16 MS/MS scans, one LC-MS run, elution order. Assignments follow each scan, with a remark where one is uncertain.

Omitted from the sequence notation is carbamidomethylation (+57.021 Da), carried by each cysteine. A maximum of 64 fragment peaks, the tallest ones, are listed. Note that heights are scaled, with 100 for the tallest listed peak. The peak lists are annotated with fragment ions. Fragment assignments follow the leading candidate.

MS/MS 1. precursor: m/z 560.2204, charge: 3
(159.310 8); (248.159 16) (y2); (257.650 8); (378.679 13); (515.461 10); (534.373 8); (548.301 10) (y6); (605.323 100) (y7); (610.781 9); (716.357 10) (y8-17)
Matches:
  ASS[+79.9663]HSS[+79.9663]QTQGGGSVTK (confidence 0.10)
  AS[+79.9663]SHSS[+79.9663]QTQGGGSVTK (confidence 0.10)
  ASSHS[+79.9663]S[+79.9663]QTQGGGSVTK (confidence 0.10)
  AS[+79.9663]SHS[+79.9663]SQTQGGGSVTK (confidence 0.10)
Precursor neutral mass: 1677.639 Da

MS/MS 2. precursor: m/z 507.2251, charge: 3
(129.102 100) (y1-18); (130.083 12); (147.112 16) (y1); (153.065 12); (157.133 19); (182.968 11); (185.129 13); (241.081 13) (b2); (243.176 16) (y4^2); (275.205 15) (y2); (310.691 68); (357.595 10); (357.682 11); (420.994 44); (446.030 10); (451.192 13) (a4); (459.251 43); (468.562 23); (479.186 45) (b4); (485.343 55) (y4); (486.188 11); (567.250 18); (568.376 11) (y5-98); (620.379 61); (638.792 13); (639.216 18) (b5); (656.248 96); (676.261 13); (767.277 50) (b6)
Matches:
  [-17.0265]-QETHCQST[+79.9663]PLKK (confidence 0.90)
  [-17.0265]-QETHCQS[+79.9663]TPLKK (confidence 0.10)
Modifications: cyclisation to pyroglutamate on the N-terminus and phosphorylation on T8
Mass error: -0.2 ppm
Bonds covered: 7 of 11
Protein: Anillin (ANLN, Q9NQW6)
Precursor neutral mass: 1518.653 Da

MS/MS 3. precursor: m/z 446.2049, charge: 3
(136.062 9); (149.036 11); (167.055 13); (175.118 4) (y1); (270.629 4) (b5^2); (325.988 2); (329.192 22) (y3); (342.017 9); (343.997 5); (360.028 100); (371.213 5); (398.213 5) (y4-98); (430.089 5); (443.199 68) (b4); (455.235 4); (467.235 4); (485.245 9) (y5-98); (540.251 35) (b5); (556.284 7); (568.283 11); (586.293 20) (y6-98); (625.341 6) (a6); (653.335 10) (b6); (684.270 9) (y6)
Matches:
  RGNDPLTSS[+79.9663]PGR (confidence 0.85)
  RGNDPLTS[+79.9663]SPGR (confidence 0.10)
Modifications: phosphorylation on S9
Mass error: -0.3 ppm
Bonds covered: 5 of 11
Protein: DNA replication licensing factor MCM2 (MCM2, P49736)
Precursor neutral mass: 1335.593 Da

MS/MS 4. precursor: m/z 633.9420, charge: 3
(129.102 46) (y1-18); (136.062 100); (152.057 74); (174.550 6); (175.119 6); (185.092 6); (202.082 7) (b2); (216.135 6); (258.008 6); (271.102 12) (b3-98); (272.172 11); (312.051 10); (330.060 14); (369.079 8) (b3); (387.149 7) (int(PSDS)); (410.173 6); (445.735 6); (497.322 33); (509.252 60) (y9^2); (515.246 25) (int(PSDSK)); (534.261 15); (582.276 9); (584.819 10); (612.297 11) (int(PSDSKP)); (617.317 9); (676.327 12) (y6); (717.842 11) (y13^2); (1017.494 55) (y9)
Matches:
  NSS[+79.9663]PSDSKPPFSQGQEK (confidence 0.80)
  NS[+79.9663]SPSDSKPPFSQGQEK (confidence 0.05)
Protein: Ubiquitin carboxyl-terminal hydrolase 54 (USP54, Q70EL1)
Precursor neutral mass: 1898.804 Da

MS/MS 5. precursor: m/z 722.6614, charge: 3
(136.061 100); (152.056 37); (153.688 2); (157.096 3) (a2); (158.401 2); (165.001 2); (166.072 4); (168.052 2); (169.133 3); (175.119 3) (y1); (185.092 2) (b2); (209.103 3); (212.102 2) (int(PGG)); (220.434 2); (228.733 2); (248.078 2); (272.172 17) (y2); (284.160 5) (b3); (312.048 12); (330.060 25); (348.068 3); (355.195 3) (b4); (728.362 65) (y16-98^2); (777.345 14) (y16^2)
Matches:
  SPVAEEPGGGGSSSSEAKLS[+79.9663]PR (confidence 0.60)
  SPVAEEPGGGGSSSS[+79.9663]EAKLSPR (confidence 0.05)
  SPVAEEPGGGGSSS[+79.9663]SEAKLSPR (confidence 0.05)
  SPVAEEPGGGGSS[+79.9663]SSEAKLSPR (confidence 0.05)
Protein: SH3 domain-binding protein 5-like (SH3BP5L, Q7L8J4)
Precursor neutral mass: 2164.962 Da

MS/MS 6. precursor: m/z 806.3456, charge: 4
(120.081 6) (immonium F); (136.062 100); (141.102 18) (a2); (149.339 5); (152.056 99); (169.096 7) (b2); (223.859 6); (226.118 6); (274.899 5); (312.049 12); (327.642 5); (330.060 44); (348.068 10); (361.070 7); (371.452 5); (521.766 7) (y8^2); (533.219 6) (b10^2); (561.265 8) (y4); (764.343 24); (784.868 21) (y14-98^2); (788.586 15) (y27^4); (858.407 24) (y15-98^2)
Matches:
  APSEEELHGDQTDFGQGSQS[+79.9663]PQKQEEQR (confidence 0.50)
  APSEEELHGDQTDFGQGS[+79.9663]QSPQKQEEQR (confidence 0.10)
Precursor neutral mass: 3221.353 Da

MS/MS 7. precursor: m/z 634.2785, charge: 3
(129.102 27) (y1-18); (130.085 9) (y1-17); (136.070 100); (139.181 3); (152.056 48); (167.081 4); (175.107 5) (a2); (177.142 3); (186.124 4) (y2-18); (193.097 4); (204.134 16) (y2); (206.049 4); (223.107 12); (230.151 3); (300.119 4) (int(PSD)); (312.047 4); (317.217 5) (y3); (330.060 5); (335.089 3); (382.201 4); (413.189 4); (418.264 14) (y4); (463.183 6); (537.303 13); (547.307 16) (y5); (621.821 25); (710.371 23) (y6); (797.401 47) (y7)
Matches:
  TTKS[+79.9663]PSDSGYSYETIGK (confidence 0.50)
  TTKSPSDS[+79.9663]GYSYETIGK (confidence 0.10)
  TTKSPS[+79.9663]DSGYSYETIGK (confidence 0.10)
  T[+79.9663]TKSPSDSGYSYETIGK (confidence 0.10)
Precursor neutral mass: 1899.814 Da

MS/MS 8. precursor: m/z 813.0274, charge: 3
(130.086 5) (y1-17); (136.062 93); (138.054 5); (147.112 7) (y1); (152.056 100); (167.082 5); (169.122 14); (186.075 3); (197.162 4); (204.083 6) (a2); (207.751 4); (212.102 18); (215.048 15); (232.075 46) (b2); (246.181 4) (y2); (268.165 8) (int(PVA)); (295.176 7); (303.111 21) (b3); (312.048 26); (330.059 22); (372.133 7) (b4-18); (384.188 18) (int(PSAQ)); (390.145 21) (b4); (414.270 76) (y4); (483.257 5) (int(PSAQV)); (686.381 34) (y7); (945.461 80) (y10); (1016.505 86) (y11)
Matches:
  ACASPSAQVEGS[+79.9663]PVAGSDGSQPAVK (confidence 0.75)
  ACASPS[+79.9663]AQVEGSPVAGSDGSQPAVK (confidence 0.10)
Protein: Leucine-rich repeat and WD repeat-containing protein 1 (LRWD1, Q9UFC0)
Precursor neutral mass: 2436.060 Da

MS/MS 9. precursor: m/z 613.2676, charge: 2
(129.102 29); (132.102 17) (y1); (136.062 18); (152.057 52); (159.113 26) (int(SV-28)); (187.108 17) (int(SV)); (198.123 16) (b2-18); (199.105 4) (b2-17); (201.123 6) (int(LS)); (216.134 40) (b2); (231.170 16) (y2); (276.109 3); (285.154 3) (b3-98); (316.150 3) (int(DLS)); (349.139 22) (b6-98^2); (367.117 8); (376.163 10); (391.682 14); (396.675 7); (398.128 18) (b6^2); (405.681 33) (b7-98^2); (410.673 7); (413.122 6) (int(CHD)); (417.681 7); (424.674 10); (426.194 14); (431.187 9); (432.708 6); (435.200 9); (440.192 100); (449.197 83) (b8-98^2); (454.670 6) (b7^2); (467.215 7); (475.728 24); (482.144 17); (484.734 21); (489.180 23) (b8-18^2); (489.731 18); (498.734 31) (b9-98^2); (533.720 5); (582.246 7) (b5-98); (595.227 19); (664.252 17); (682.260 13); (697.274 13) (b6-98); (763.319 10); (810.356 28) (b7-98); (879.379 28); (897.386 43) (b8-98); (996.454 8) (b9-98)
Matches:
  SKS[+79.9663]CHDLSVL (confidence 0.90)
  S[+79.9663]KSCHDLSVL (confidence 0.10)
Modifications: phosphorylation on S3
Mass error: -0.3 ppm
Bonds covered: 5 of 9
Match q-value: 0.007
Precursor neutral mass: 1224.521 Da

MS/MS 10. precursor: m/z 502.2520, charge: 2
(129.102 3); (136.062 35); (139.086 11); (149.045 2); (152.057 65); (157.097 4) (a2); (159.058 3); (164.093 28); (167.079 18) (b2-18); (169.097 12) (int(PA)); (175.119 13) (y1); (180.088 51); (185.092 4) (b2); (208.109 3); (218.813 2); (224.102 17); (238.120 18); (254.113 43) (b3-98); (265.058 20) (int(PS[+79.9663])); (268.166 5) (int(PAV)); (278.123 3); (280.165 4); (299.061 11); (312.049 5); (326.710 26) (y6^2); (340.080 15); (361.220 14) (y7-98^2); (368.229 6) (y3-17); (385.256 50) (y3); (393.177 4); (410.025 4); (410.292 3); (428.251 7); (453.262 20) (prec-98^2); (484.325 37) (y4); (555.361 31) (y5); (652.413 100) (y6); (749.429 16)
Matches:
  SPS[+79.9663]PAVPLR (confidence 0.80)
  S[+79.9663]PSPAVPLR (confidence 0.20)
Protein: Nuclear factor related to kappa-B-binding protein (NFRKB, Q6P4R8)
Precursor neutral mass: 1002.489 Da

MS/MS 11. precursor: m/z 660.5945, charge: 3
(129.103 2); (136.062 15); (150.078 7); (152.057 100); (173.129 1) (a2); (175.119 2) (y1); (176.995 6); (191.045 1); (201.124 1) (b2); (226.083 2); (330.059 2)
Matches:
  LSWPNHYS[+79.9663]GASES[+79.9663]QTR (confidence 0.10)
  LSWPNHYS[+79.9663]GAS[+79.9663]ESQTR (confidence 0.10)
  LSWPNHYSGAS[+79.9663]ES[+79.9663]QTR (confidence 0.10)
  LSWPNHY[+79.9663]SGASES[+79.9663]QTR (confidence 0.05)
Precursor neutral mass: 1978.762 Da

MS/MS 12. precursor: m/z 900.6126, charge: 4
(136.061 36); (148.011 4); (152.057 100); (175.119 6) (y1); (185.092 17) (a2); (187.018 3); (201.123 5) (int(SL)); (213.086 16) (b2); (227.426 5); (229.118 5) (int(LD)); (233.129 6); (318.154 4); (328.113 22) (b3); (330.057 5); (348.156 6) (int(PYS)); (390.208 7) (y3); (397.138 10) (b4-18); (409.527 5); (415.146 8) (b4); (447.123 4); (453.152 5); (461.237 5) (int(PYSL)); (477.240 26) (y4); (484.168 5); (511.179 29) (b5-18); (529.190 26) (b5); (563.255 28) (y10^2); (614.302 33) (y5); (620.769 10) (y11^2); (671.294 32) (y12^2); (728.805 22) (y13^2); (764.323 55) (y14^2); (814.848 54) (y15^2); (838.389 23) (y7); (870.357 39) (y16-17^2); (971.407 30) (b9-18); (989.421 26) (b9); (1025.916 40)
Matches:
  DPDSNPYSLLDNTES[+79.9663]DQTADTDASESHHSTNR (confidence 0.60)
  DPDSNPYSLLDNT[+79.9663]ESDQTADTDASESHHSTNR (confidence 0.35)
Protein: RNA-binding protein FXR1 (FXR1, P51114)
Precursor neutral mass: 3598.421 Da

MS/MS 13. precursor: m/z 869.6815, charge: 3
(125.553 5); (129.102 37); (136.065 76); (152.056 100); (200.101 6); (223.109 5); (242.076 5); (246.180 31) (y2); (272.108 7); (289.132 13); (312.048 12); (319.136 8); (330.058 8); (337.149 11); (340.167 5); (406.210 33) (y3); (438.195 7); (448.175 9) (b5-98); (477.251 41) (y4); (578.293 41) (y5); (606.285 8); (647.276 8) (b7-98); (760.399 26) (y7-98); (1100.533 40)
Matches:
  GGS[+79.9663]YTQAASSDSAQGSDVS[+79.9663]LTACKV (confidence 0.25)
  GGSYTQAASSDSAQGS[+79.9663]DVS[+79.9663]LTACKV (confidence 0.20)
  GGSYT[+79.9663]QAASSDSAQGSDVS[+79.9663]LTACKV (confidence 0.20)
  GGSYTQAAS[+79.9663]SDSAQGSDVS[+79.9663]LTACKV (confidence 0.05)
Precursor neutral mass: 2606.023 Da

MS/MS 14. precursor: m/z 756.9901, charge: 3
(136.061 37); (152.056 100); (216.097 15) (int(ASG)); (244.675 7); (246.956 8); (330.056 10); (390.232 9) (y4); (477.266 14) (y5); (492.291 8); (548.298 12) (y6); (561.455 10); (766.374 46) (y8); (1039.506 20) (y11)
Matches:
  SS[+79.9663]PCLSTASQMSSVSMASGSVK (confidence 0.30)
  S[+79.9663]SPCLSTASQMSSVSMASGSVK (confidence 0.10)
  SSPCLS[+79.9663]TASQMSSVSMASGSVK (confidence 0.10)
  SSPCLSTAS[+79.9663]QMSSVSMASGSVK (confidence 0.05)
Precursor neutral mass: 2267.948 Da

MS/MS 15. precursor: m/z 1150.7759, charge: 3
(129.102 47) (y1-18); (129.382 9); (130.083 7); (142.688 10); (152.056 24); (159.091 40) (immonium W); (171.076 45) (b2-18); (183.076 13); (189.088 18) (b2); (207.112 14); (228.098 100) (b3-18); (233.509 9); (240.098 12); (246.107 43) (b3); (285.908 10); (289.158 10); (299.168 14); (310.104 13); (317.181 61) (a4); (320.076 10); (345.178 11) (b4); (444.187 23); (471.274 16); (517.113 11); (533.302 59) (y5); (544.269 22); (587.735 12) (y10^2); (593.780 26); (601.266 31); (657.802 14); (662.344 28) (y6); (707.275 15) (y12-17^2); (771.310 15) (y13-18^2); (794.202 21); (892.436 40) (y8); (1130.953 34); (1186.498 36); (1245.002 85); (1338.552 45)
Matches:
  STGVSFWTQDS[+79.9663]DENEQEQQS[+79.9663]DTEEGSNKK (confidence 0.25)
  STGVSFWT[+79.9663]QDSDENEQEQQS[+79.9663]DTEEGSNKK (confidence 0.20)
  STGVS[+79.9663]FWTQDSDENEQEQQS[+79.9663]DTEEGSNKK (confidence 0.20)
  STGVSFWT[+79.9663]QDS[+79.9663]DENEQEQQSDTEEGSNKK (confidence 0.05)
Precursor neutral mass: 3449.306 Da

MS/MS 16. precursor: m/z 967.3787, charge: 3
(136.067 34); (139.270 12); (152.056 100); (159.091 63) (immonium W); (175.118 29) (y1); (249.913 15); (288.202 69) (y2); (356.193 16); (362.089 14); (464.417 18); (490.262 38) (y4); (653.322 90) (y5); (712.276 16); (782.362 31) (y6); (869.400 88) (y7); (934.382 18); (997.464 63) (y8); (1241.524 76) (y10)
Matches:
  VGGLGAQGPS[+79.9663]GSS[+79.9663]EWEDEQSEYSDIR (confidence 0.30)
  VGGLGAQGPS[+79.9663]GS[+79.9663]SEWEDEQSEYSDIR (confidence 0.30)
  VGGLGAQGPSGS[+79.9663]S[+79.9663]EWEDEQSEYSDIR (confidence 0.25)
Protein: Stanniocalcin-2 (STC2, O76061)
Precursor neutral mass: 2899.114 Da

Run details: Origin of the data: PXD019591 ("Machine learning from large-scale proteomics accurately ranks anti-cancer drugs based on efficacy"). Sample organism: Homo sapiens. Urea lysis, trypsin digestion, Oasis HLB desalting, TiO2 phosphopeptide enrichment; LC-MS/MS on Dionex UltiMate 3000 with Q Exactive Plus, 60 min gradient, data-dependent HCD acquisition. The sample: material: cancer cell line. The digestion used trypsin. Spectrometer: Q Exactive Plus.